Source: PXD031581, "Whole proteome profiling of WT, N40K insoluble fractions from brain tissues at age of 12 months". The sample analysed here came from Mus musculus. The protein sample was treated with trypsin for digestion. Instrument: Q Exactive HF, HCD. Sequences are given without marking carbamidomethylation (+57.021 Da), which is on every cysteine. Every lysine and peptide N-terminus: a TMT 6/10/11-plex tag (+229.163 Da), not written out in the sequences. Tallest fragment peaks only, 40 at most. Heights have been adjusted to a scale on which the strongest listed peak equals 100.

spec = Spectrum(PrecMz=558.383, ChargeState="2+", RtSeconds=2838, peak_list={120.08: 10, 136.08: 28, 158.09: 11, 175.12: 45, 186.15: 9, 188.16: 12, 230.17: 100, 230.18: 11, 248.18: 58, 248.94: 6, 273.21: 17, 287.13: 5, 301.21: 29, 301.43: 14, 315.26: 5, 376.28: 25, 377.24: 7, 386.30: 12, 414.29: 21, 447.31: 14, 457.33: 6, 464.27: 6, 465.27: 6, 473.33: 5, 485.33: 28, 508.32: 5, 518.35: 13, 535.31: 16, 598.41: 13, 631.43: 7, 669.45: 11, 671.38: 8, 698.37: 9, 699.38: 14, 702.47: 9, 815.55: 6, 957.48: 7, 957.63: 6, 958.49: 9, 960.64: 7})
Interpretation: ALALAAK (99%)
Modifications: only the fixed ones; Calculated mass: 1114.7480 Da; Share of listed intensity explained: 49%; Bonds covered: 6 of 6
What each peak is: tag ion at 230.17, b1 at 301.21, b3 at 485.33, y1 at 376.28, b2 at 414.29, a1 at 273.21, y2 at 447.31, b4 at 598.41, y3 at 518.35, a2 at 386.30, b5 at 669.45, y5 at 702.47, y4 at 631.43, y6 at 815.55, a3 at 457.33